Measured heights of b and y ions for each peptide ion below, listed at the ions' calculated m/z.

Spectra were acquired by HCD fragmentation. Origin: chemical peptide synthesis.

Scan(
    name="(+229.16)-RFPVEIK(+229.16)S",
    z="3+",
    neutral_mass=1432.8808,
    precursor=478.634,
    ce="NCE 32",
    ions={106.050: (70, "y1"), 193.639: (160, "b1(2+)"), 267.173: (150, "b2(2+)"), 315.700: (60, "b3(2+)"), 365.234: (100, "b4(2+)"), 386.271: (200, "b1"), 429.755: (669, "b5(2+)"), 451.281: (40, "y6(2+)"), 463.308: (999, "y2"), 486.297: (160, "b6(2+)"), 533.340: (40, "b2"), 576.392: (709, "y3"), 705.434: (739, "y4"), 729.461: (50, "b4"), 804.503: (140, "y5"), 858.503: (270, "b5"), 901.556: (210, "y6"), 971.588: (110, "b6"), 1048.624: (60, "y7")}
)

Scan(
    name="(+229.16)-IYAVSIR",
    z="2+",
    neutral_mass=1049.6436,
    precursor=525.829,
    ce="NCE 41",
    ions={175.119: (989, "y1"), 288.203: (100, "y2"), 343.254: (430, "b1"), 375.235: (80, "y3"), 474.303: (70, "y4"), 506.318: (490, "b2"), 545.341: (140, "y5"), 577.355: (999, "b3"), 676.423: (519, "b4"), 708.404: (440, "y6"), 763.455: (400, "b5")}
)

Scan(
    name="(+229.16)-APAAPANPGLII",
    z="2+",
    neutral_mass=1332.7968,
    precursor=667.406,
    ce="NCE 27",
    ions={245.186: (171, "y2"), 301.207: (26, "b1"), 469.297: (26, "b3"), 512.344: (355, "y5"), 540.334: (434, "b4"), 626.387: (13, "y6"), 708.424: (171, "b6"), 794.477: (53, "y8"), 822.467: (999, "b7"), 976.541: (145, "b9"), 1089.625: (197, "b10")}
)

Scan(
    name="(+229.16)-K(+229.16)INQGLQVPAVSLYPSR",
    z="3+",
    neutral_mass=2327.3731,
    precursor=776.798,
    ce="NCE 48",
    ions={175.119: (330, "y1"), 262.151: (40, "y2"), 294.218: (180, "b1(2+)"), 350.760: (120, "b2(2+)"), 359.204: (300, "y3"), 407.781: (390, "b3(2+)"), 471.810: (470, "b4(2+)"), 500.321: (999, "b5(2+)"), 522.267: (120, "y4"), 556.863: (230, "b6(2+)"), 587.428: (320, "b1"), 620.893: (220, "b7(2+)"), 635.351: (60, "y5"), 670.427: (40, "b8(2+)"), 700.512: (70, "b2"), 722.383: (150, "y6"), 814.555: (140, "b3"), 821.452: (70, "y7"), 892.489: (80, "y8"), 942.614: (70, "b4"), 989.541: (250, "y9"), 999.635: (130, "b5"), 1088.610: (30, "y10"), 1112.719: (50, "b6"), 1216.668: (20, "y11"), 1240.778: (30, "b7")}
)

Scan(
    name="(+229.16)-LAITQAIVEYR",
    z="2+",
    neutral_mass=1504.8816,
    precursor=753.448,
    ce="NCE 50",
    ions={175.119: (689, "y1"), 338.182: (719, "y2"), 343.254: (889, "b1"), 414.291: (999, "b2"), 467.225: (20, "y3"), 527.375: (519, "b3"), 566.293: (50, "y4"), 628.423: (280, "b4"), 679.377: (40, "y5"), 750.414: (30, "y6"), 756.482: (330, "b5"), 827.519: (170, "b6"), 878.473: (30, "y7"), 940.603: (20, "b7"), 979.521: (10, "y8"), 1163.642: (20, "y10")}
)

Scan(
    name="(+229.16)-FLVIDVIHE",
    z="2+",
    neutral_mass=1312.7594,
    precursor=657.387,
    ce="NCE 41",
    ions={285.119: (599, "y2"), 377.239: (220, "b1"), 398.203: (30, "y3"), 490.323: (360, "b2"), 589.391: (450, "b3"), 702.475: (120, "b4"), 817.502: (999, "b5"), 916.570: (170, "b6"), 1029.655: (30, "b7")}
)

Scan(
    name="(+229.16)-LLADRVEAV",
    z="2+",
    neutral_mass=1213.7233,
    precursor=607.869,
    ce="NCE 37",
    ions={118.086: (230, "y1"), 189.123: (340, "y2"), 318.166: (50, "y3"), 343.254: (849, "b1"), 399.755: (759, "b5(2+)"), 417.234: (20, "y4"), 449.290: (110, "b6(2+)"), 456.338: (450, "b2"), 513.811: (999, "b7(2+)"), 527.375: (350, "b3"), 549.329: (310, "b8(2+)"), 573.336: (739, "y5"), 642.402: (609, "b4"), 688.362: (70, "y6"), 759.400: (190, "y7"), 798.503: (20, "b5"), 872.484: (400, "y8"), 1026.615: (10, "b7")}
)

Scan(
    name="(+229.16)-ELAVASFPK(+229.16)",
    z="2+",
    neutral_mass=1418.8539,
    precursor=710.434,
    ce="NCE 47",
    ions={359.213: (999, "b1"), 376.276: (230, "y1"), 472.297: (699, "b2"), 473.328: (879, "y2"), 543.334: (869, "b3"), 620.397: (70, "y3"), 642.402: (360, "b4"), 707.429: (60, "y4"), 713.440: (230, "b5"), 778.466: (50, "y5"), 800.472: (110, "b6"), 877.534: (10, "y6"), 947.540: (10, "b7"), 948.572: (10, "y7")}
)

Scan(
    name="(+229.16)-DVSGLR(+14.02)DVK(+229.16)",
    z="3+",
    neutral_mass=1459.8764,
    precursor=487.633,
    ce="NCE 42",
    ions={345.197: (629, "b1"), 376.276: (819, "y1"), 380.748: (50, "y4(2+)"), 436.264: (70, "b6(2+)"), 444.266: (280, "b2"), 475.344: (679, "y2"), 493.777: (470, "b7(2+)"), 509.316: (100, "y7(2+)"), 531.298: (360, "b3"), 558.851: (480, "y8(2+)"), 588.319: (999, "b4"), 590.371: (639, "y3"), 701.403: (330, "b5"), 986.547: (50, "b7")}
)

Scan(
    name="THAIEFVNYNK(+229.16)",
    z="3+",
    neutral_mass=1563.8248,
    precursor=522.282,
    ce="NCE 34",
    ions={239.114: (340, "b2"), 310.151: (340, "b3"), 350.177: (80, "b6(2+)"), 376.276: (909, "y1"), 423.235: (220, "b4"), 490.319: (999, "y2"), 552.278: (549, "b5"), 628.348: (70, "y8(2+)"), 653.382: (509, "y3"), 699.346: (749, "b6"), 767.425: (300, "y4"), 798.414: (200, "b7"), 912.457: (170, "b8")}
)

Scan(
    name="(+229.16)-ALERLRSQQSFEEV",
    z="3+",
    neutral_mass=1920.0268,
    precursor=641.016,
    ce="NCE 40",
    ions={118.086: (999, "y1"), 247.129: (111, "y2"), 301.207: (416, "b1"), 350.221: (305, "b4(2+)"), 414.291: (388, "b2"), 484.814: (278, "b6(2+)"), 528.330: (250, "b7(2+)"), 543.334: (444, "b3"), 592.359: (722, "b8(2+)"), 656.388: (361, "b9(2+)"), 689.857: (166, "y11(2+)"), 699.904: (638, "b10(2+)"), 773.439: (333, "b11(2+)"), 810.921: (111, "y13(2+)"), 837.960: (832, "b12(2+)"), 902.481: (194, "b13(2+)")}
)